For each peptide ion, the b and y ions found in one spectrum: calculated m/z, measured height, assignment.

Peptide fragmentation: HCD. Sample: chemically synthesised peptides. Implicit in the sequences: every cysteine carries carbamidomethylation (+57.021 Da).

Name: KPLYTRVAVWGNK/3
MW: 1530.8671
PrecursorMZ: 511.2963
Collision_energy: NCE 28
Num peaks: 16
147.1128 8 y1+
226.1550 3 b2+
261.1557 3 y2+
318.1772 5 y3+
465.2820 2 b8++
504.2565 6 y4+
514.8162 3 b9++
515.7933 2 y9++
597.3250 10 y10++
603.3250 2 y5+
607.8558 2 b10++
636.3666 4 b11++
653.8669 17 y11++
674.3621 1 y6+
693.3881 7 b12++
702.3933 100 y12++

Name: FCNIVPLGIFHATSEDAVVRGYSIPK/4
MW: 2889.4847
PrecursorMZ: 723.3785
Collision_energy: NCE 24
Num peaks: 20
244.1656 12 y2+
308.1064 37 b2+
422.1493 16 b3+
535.2333 16 b4+
545.3244 5 y10++
577.3004 2 y16+++
634.3018 9 b5+
683.0251 5 y19+++
753.0707 100 y21+++
761.3990 5 y14++
786.0935 65 y22+++
796.9175 5 y15++
823.7882 9 y23+++
861.8025 23 y24+++
865.4470 5 y16++
915.1461 2 y25+++
915.4670 5 b25+++
938.9813 5 y17++
1129.1024 21 y21++
1178.6366 2 y22++

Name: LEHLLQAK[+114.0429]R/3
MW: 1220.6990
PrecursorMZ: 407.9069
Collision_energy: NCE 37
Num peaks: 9
175.1190 52 y1+
380.1928 100 b3+
417.2568 16 y2+
488.2939 33 y3+
493.2769 25 b4+
606.3610 6 b5+
616.3525 16 y4+
729.4366 18 y5+
842.5207 13 y6+

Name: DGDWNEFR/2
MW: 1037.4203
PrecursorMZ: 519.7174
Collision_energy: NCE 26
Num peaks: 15
173.0557 26 b2+
175.1190 16 y1+
288.0826 36 b3+
322.1874 39 y2+
376.1797 15 y5++
433.6932 8 y6++
451.2299 32 y3+
462.2039 3 y7++
474.1619 7 b4+
565.2729 100 y4+
588.2049 3 b5+
717.2474 4 b6+
751.3522 76 y5+
866.3792 23 y6+
923.4006 3 y7+

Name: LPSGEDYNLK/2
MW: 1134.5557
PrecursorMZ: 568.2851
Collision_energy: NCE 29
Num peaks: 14
147.1128 3 y1+
211.1441 7 b2+
260.1969 2 y2+
298.1761 1 b3+
374.2398 2 y3+
511.7431 100 y9++
537.3031 7 y4+
599.2672 2 b6+
652.3301 4 y5+
781.3727 3 y6+
838.3941 15 y7+
876.3734 3 b8+
925.4261 43 y8+
1022.4789 14 y9+

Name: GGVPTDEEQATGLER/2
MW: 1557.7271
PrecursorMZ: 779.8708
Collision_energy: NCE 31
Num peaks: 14
175.1190 4 y1+
214.1186 3 b3+
304.1616 3 y2+
474.2671 6 y4+
575.3148 7 y5+
646.3519 8 y6+
673.3151 100 y12++
722.8494 3 y13++
774.4105 9 y7+
903.4531 9 y8+
1032.4956 7 y9+
1147.5226 12 y10+
1248.5702 11 y11+
1345.6230 15 y12+

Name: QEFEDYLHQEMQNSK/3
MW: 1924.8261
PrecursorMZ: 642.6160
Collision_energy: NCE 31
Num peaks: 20
147.1128 27 y1+
234.1448 33 y2+
258.1085 23 b2+
348.1878 32 y3+
405.1768 5 b3+
476.2463 7 y4+
501.2271 85 y8++
557.7691 30 y9++
607.2868 35 y5+
639.3008 47 y10++
696.8143 100 y11++
725.8008 4 b11++
736.3294 52 y6+
761.3356 74 y12++
834.8698 85 y13++
864.3880 75 y7+
899.3911 14 y14++
1001.4469 56 y8+
1062.4528 5 b8+
1114.5310 6 y9+

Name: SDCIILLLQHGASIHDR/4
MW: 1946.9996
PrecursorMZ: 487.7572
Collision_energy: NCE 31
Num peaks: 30
175.1190 21 y1+
203.0663 25 b2+
214.1060 6 y3++
290.1459 6 y2+
363.0969 34 b3+
378.1934 4 y7++
378.5319 6 y10+++
416.2266 10 y11+++
427.2048 15 y3+
446.7228 54 y8++
453.9212 13 y12+++
476.1810 9 b4+
491.6159 6 y13+++
510.7521 15 y9++
529.3106 2 y14+++
540.2889 5 y4+
567.2941 51 y10++
589.2650 5 b5+
623.8362 100 y11++
627.3209 11 y5+
680.3782 90 y12++
698.3580 8 y6+
702.3491 2 b6+
736.9202 40 y13++
755.3795 50 y7+
793.4623 5 y14++
815.4332 1 b7+
892.4384 37 y8+
1020.4969 9 y9+
1133.5811 3 y10+